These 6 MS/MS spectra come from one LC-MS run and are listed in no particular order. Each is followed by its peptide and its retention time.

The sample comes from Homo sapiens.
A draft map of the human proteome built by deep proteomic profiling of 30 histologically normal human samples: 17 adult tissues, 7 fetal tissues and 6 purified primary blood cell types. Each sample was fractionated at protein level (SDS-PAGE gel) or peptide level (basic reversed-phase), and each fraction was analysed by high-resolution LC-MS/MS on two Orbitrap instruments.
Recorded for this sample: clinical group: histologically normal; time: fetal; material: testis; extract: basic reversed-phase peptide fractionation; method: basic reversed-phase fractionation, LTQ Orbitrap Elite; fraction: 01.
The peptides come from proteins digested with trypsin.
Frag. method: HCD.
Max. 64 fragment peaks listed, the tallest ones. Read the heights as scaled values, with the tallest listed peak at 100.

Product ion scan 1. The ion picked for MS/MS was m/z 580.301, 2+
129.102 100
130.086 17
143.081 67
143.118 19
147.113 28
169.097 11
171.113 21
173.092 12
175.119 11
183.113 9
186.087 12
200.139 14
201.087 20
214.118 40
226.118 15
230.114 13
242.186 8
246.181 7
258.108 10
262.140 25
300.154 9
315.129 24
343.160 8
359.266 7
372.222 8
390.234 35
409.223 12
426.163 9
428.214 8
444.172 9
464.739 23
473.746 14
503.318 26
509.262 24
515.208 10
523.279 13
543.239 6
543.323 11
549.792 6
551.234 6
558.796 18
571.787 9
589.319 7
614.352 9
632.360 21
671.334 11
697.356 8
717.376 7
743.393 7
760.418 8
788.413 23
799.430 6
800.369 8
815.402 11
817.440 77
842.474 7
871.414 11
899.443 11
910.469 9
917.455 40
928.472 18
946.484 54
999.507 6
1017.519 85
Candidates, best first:
- [+43.0058]-VAEGQELKDK (99%)
Annotated peaks: {"129.102": "y1-H2O", "130.086": "y1-NH3", "143.081": "b1", "147.113": "y1", "173.092": "internal AE-CO", "186.087": "internal GQ", "201.087": "internal AE", "214.118": "b2", "230.114": "internal QE-CO", "242.186": "internal LK", "258.108": "internal QE", "262.140": "y2", "315.129": "internal EGQ", "343.160": "b3", "372.222": "y3-H2O", "390.234": "y3", "409.223": "y7++", "428.214": "internal GQEL", "444.172": "internal EGQE", "464.739": "y8-H2O++", "473.746": "y8++", "503.318": "y4", "509.262": "y9++", "571.787": "parent-NH3++", "614.352": "y5-H2O", "632.360": "y5", "743.393": "y6-NH3", "760.418": "y6", "799.430": "y7-H2O", "817.440": "y7", "928.472": "y8-H2O", "946.484": "y8", "999.507": "y9-H2O", "1017.519": "y9"}
Recorded at 21.2 min

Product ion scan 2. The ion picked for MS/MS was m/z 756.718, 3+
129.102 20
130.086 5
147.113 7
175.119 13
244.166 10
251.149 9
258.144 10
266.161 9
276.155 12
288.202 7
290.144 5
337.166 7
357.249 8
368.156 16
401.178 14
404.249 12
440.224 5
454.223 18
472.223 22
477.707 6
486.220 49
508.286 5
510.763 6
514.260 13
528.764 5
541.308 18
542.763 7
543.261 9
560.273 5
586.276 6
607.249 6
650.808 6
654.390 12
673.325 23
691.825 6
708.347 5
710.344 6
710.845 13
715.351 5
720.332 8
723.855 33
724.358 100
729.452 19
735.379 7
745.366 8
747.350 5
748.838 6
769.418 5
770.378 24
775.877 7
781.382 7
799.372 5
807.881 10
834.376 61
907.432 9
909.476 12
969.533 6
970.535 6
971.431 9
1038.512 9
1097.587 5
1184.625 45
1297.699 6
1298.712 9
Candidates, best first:
- RM[+15.9949]ESSINHISQTVDIHKEK (99%)
Annotated peaks: {"129.102": "y1-H2O", "130.086": "y1-NH3", "147.113": "y1", "258.144": "y2-H2O", "276.155": "y2", "404.249": "y3", "477.707": "b8-NH3++", "486.220": "b8++", "508.286": "internal IHKE", "541.308": "y4", "542.763": "b9++", "543.261": "b9++ iso1", "586.276": "b10++", "607.249": "b5", "654.390": "y5", "691.825": "b12-H2O++", "720.332": "b6", "735.379": "parent-CH4SO+++", "769.418": "y6", "770.378": "b7-CH4SO", "799.372": "b14-NH3++", "807.881": "b14++", "834.376": "b7", "907.432": "b8-CH4SO", "909.476": "y16-H2O++", "969.533": "y8", "970.535": "y8 iso1", "971.431": "b8", "1097.587": "y9", "1184.625": "y10", "1297.699": "y11", "1298.712": "y11 iso1"}
Recorded at 20.2 min

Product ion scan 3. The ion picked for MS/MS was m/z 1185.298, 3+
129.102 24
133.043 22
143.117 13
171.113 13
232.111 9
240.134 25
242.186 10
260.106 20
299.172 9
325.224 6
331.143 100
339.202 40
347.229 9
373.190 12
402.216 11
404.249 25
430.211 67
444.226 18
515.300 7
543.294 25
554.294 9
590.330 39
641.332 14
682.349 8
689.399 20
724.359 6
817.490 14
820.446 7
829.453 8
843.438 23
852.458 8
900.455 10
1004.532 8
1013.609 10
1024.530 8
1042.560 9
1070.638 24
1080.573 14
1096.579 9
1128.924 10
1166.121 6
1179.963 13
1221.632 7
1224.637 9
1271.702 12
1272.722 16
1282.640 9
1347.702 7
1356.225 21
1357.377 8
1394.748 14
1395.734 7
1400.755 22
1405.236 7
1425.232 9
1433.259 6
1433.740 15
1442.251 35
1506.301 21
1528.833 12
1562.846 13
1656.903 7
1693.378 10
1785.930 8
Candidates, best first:
- AVC[+57.0215]VLKGDGPVQGIINFEQKESNGPVKVWGSIK (99%)
Annotated peaks: {"129.102": "y1-H2O", "133.043": "immonium C(cam)", "143.117": "a2", "171.113": "b2", "232.111": "internal VC[+57.0215]-CO", "242.186": "y2-H2O", "260.106": "internal VC[+57.0215]", "299.172": "internal QGI", "325.224": "internal PVK", "331.143": "b3", "347.229": "y3", "373.190": "internal C[+57.0215]VL", "402.216": "a4", "404.249": "y4", "430.211": "b4", "444.226": "internal WGSI", "515.300": "a5", "543.294": "b5", "590.330": "y5", "641.332": "b13++", "689.399": "y6", "817.490": "y7", "820.446": "y15-NH3++", "843.438": "b8", "900.455": "b9", "1004.532": "b19-H2O++", "1013.609": "y9", "1070.638": "y10", "1080.573": "y19++", "1096.579": "b11", "1224.637": "b12", "1271.702": "y12", "1347.702": "y25-NH3++", "1356.225": "y25++", "1394.748": "b14", "1400.755": "y13", "1405.236": "y26-NH3++", "1433.259": "b27++", "1433.740": "y27-NH3++", "1442.251": "y27++", "1506.301": "y28++", "1528.833": "y14", "1562.846": "y29++", "1656.903": "y15", "1785.930": "y16"}
Recorded at 53.8 min

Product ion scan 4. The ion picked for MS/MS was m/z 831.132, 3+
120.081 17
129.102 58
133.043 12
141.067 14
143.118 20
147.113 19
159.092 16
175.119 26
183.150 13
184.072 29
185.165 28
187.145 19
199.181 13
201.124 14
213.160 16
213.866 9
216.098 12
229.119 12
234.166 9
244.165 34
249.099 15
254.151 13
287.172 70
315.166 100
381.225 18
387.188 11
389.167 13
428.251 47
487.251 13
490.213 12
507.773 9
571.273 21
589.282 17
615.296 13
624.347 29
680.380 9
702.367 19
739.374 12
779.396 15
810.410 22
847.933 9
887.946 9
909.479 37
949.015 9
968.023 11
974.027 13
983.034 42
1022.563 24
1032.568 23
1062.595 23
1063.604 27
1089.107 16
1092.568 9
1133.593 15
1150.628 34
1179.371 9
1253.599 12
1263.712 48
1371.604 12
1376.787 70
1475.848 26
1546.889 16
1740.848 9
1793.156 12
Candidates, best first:
- [+43.0058]-TGIIVTTSEAVLLQLVADKDHPK (99%)
Annotated peaks: {"129.102": "y1-H2O", "147.113": "y1", "184.072": "b2-H2O", "185.165": "internal IV-CO", "201.124": "internal VT", "213.160": "internal IV", "244.165": "y2", "287.172": "a3", "315.166": "b3", "381.225": "y3", "387.188": "internal SEAV", "389.167": "internal TSEA", "428.251": "b4", "624.347": "y5", "680.380": "y12-NH3++", "739.374": "y6", "810.410": "y7", "909.479": "y8", "974.027": "y18-H2O++", "983.034": "y18++", "1022.563": "y9", "1032.568": "y19++", "1089.107": "y20++", "1133.593": "y10-NH3", "1150.628": "y10", "1263.712": "y11", "1376.787": "y12", "1475.848": "y13", "1546.889": "y14"}
Recorded at 75.5 min

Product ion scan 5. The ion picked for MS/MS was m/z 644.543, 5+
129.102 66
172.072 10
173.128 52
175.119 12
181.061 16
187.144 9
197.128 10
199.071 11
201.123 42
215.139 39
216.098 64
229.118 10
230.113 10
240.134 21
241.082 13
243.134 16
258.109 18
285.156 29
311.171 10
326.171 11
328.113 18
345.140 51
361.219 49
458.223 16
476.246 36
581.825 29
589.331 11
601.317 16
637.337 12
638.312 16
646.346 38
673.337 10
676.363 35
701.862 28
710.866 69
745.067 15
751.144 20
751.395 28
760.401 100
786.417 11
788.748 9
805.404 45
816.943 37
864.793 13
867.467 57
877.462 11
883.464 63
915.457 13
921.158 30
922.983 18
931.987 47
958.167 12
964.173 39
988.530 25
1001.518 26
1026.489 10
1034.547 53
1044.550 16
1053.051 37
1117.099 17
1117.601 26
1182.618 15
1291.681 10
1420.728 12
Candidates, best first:
- ISQEIGNLMKEIETLVEEKTKESLDVSR (99%)
Annotated peaks: {"172.072": "internal GN", "173.128": "a2", "175.119": "y1", "187.144": "internal TL-CO", "197.128": "internal TL-H2O", "201.123": "b2", "215.139": "internal TL", "216.098": "internal SQ", "229.118": "internal VE", "230.113": "y4-NH3++", "243.134": "internal EI", "258.109": "internal QE", "285.156": "internal IGN", "311.171": "b3-H2O", "345.140": "internal SQE", "361.219": "y3", "458.223": "b4", "476.246": "y4", "581.825": "y10++", "589.331": "y5", "637.337": "y11-H2O++", "646.346": "y11++", "676.363": "y6", "701.862": "y12-H2O++", "710.866": "y12++", "745.067": "y19+++", "751.395": "y13-H2O++", "760.401": "y13++", "788.748": "y20+++", "805.404": "y7", "816.943": "y14++", "867.467": "y15++", "877.462": "b23+++", "883.464": "y23+++", "921.158": "y24+++", "922.983": "y16-H2O++", "931.987": "y16++", "964.173": "y25+++", "988.530": "y17++", "1034.547": "y9", "1053.051": "y18++", "1117.099": "y19++", "1117.601": "y19++ iso1", "1182.618": "y20++", "1291.681": "y11", "1420.728": "y12"}
Recorded at 75.3 min

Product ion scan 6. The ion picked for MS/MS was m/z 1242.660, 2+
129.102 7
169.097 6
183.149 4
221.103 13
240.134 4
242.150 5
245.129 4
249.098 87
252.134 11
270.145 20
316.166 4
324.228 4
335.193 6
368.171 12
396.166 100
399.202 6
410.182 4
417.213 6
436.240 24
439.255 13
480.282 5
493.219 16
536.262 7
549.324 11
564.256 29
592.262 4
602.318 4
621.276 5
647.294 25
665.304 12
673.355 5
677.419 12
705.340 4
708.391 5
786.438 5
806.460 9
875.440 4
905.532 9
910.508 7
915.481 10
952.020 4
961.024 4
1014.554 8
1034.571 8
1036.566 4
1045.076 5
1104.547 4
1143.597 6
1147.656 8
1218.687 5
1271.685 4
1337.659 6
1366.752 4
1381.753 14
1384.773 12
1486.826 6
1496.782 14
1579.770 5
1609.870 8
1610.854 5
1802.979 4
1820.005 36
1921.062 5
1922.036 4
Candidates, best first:
- [-17.0265]-QHFPATPLLDYALEVEKITTSK (99%)
Annotated peaks: {"129.102": "y1-H2O", "169.097": "internal PA", "221.103": "a2", "245.129": "internal FP", "249.098": "b2", "252.134": "internal PAT-H2O", "270.145": "internal PAT", "316.166": "internal FPA", "324.228": "internal PLL", "335.193": "y3", "368.171": "a3", "396.166": "b3", "417.213": "internal FPAT", "436.240": "y4", "439.255": "internal PLLD", "480.282": "internal PATPL", "493.219": "b4", "536.262": "a5", "549.324": "y5", "564.256": "b5", "602.318": "internal PLLDY", "647.294": "b6-H2O", "665.304": "b6", "673.355": "internal PLLDYA", "677.419": "y6", "806.460": "y7", "875.440": "b8", "905.532": "y8", "910.508": "y16++", "952.020": "y17-H2O++", "961.024": "y17++", "1034.571": "y9", "1036.566": "y19-NH3++", "1045.076": "y19++", "1147.656": "y10", "1218.687": "y11", "1337.659": "b12", "1381.753": "y12", "1496.782": "y13", "1579.770": "b14", "1609.870": "y14", "1802.979": "y16-NH3", "1820.005": "y16", "1921.062": "y17"}
Recorded at 74.3 min